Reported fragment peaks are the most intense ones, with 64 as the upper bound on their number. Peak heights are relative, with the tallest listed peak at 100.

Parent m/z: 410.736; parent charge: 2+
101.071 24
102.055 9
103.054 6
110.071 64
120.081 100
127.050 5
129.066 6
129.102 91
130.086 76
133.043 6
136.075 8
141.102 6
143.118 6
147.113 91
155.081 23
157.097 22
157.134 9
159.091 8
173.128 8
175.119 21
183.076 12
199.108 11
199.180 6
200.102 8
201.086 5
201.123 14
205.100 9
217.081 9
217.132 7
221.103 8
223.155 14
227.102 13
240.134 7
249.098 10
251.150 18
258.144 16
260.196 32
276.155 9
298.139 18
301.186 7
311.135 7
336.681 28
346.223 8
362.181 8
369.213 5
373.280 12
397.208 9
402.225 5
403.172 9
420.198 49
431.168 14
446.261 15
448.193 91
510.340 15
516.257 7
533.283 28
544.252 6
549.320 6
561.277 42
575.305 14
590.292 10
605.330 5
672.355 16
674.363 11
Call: [Gln->pyro-Glu]-QAQHILK (very likely, 95%)
Chemical formula: C37H61N11O10; Calculated monoisotopic mass: 819.4603 Da; Matched intensity: 59%; Cleavages seen: 5 of 6; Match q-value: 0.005; Residues the ladder does not order: Q1-A2
Fragment assignments: y1 147.113; y2 260.196; y3 373.280; y4 510.340; b2 183.076; b3 311.135; b4 448.193; b5 561.277; b6 674.363; y1-H2O 129.102; y1-NH3 130.086; b4-NH3 431.168; b5-NH3 544.252; a2 155.081; a4 420.198; a5 533.283; prec-NH3²⁺ 402.225; int(AQ) 200.102; int(HI-CO) 223.155; int(HI) 251.150; immonium Q 101.071; immonium H 110.071

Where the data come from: Proteolytic enzyme: trypsin. Instrument: Q Exactive.